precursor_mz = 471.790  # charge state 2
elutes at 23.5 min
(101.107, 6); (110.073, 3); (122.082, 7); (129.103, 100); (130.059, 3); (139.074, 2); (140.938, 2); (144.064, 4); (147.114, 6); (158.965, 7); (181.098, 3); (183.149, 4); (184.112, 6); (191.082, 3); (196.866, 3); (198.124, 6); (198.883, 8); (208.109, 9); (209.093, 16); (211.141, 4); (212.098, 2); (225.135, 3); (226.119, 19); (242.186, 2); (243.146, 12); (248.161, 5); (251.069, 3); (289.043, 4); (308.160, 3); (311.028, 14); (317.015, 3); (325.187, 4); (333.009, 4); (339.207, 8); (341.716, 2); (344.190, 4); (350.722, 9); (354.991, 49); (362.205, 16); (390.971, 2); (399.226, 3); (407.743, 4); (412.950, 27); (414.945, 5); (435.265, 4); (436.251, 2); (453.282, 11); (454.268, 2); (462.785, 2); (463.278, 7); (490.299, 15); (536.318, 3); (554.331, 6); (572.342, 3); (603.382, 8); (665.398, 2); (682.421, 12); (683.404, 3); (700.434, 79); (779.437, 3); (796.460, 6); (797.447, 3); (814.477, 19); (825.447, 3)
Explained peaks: 147.114 = y1 +K | 248.161 = y2 +T | 362.205 = y3 +N | 490.299 = y4 +K | 603.382 = y5 +L | 700.434 = y6 +P | 350.722 = y6 2+ | 814.477 = y7 +N | 407.743 = y7 2+ | 243.146 = b2 +KN | 453.282 = b4 +PL | 796.460 = b7 +KNT | 129.103 = y1-H2O | 344.190 = y3-H2O | 682.421 = y6-H2O | 683.404 = y6-NH3 | 341.716 = y6-H2O 2+ | 797.447 = y7-NH3 | 399.226 = y7-NH3 2+ | 225.135 = b2-H2O | 226.119 = b2-NH3 | 436.251 = b4-NH3 | 339.207 = b6-H2O 2+ | 779.437 = b7-NH3 | 101.107 = a1 | 462.785 = p-H2O 2+ | 463.278 = p-NH3 2+ | 242.186 = int(LK) | 325.187 = int(NPL) | 554.331 = int(PLKNT)
Peptide matches:
1) KNPLKNTK	99%
Modifications: none | Share of listed intensity explained: 63% | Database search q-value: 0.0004 | Measured neutral mass: 941.565 Da | Order not shown by the fragments: none

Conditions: Derived from Paramecium tetraurelia. Enzyme used for proteolysis: trypsin. The experiment used Q Exactive as its mass spectrometer.